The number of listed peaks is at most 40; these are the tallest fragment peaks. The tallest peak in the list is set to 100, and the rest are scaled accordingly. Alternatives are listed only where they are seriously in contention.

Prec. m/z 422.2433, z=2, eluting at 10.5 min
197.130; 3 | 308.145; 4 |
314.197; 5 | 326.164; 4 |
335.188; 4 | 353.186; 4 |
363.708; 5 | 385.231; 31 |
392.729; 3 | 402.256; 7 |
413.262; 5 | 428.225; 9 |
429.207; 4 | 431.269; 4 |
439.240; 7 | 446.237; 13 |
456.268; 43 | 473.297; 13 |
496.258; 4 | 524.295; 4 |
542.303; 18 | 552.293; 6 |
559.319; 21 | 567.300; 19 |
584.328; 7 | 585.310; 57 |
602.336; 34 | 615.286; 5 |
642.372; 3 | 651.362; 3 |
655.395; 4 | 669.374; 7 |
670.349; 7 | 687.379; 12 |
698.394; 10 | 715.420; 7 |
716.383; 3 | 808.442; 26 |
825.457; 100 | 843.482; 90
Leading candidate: QIEAARR (99%)
Modifications: none | Formula: C34H62N14O11 | Calculated monoisotopic mass: 842.4722 Da | Mass error: -0.2 ppm | Explained intensity: 54% | Cleavages seen: 5 of 6 | Protein: Large ribosomal subunit protein uL16 (rplP, B8H4E1) | Residues: 46-52
Peak labels: 402.256 is y3, 473.297 is y4, 602.336 is y5, 715.420 is y6, 669.374 is b6, 335.188 is b6²⁺, 314.197 is y2-NH3, 385.231 is y3-NH3, 456.268 is y4-NH3, 584.328 is y5-H2O, 585.310 is y5-NH3, 698.394 is y6-NH3, 353.186 is b3-H2O, 651.362 is b6-H2O, 843.482 is prec, 428.225 is int EAAR

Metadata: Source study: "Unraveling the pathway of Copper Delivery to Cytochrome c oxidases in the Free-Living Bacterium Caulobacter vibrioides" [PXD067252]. Material from Caulobacter vibrioides NA1000 was analysed. Conditions of this sample: strain: NA1000; material: whole cells. The proteins underwent trypsin digestion. Source instrument: timsTOF Pro.